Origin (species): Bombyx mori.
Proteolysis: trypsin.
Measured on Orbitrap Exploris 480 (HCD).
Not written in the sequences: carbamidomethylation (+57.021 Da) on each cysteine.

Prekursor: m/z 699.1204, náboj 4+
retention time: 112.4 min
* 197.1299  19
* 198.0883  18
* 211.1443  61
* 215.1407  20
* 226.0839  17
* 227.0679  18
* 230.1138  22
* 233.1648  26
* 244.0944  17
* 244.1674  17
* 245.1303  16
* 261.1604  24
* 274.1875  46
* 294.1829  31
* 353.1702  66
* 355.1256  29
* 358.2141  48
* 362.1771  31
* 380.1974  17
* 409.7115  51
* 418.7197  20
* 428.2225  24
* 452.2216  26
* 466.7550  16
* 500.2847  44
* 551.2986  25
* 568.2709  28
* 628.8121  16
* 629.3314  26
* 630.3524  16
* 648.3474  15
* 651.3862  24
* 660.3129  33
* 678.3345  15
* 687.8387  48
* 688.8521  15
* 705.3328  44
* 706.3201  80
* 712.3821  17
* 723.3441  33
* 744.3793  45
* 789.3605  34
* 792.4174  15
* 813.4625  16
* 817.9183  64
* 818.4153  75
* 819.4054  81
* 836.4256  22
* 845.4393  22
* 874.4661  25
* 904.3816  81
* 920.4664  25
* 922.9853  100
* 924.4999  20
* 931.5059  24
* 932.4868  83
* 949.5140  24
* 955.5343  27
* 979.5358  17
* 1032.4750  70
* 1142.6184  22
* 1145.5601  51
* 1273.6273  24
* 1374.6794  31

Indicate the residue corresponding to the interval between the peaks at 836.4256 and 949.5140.
The gap comes to 113.0884. The residue that fits is leucine or isoleucine (L/I), residue mass 113.0841.

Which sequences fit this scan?
QNTIEHLLPLFLTQLKDECPEVR, confident

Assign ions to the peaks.
197.1299 TI-H2O internal, 211.1443 LP internal, 215.1407 TI internal, 226.0839 b2-NH3, 230.1138 TQ internal, 233.1648 LF-CO internal, 261.1604 LF internal, 274.1875 y2, 353.1702 b6-H2O++, 358.2141 PLF internal, 362.1771 b6++, 380.1974 IEH internal, 409.7115 b7-H2O++, 418.7197 b7++, 500.2847 y4, 568.2709 b5-H2O, 628.8121 y10-NH3++, 660.3129 y5, 687.8387 y11++, 705.3328 b6-H2O, 706.3201 b6-NH3, 723.3441 b6, 744.3793 y12++, 789.3605 y6, 817.9183 y13++, 818.4153 b7-H2O, 819.4054 b7-NH3, 836.4256 b7, 874.4661 y14++, 904.3816 y7, 922.9853 y15++, 931.5059 b8-H2O, 932.4868 b8-NH3, 949.5140 b8, 979.5358 y16++, 1032.4750 y8, 1142.6184 b10-NH3, 1145.5601 y9, 1273.6273 y10, 1374.6794 y11

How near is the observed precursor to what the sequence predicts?
Error -0.2 ppm vs. calculated m/z 699.1206.

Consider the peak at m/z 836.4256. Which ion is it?
m/z: 836.4256 | Ion: b7 | Description: the first 7 residues (QNTIEHL), charge 1+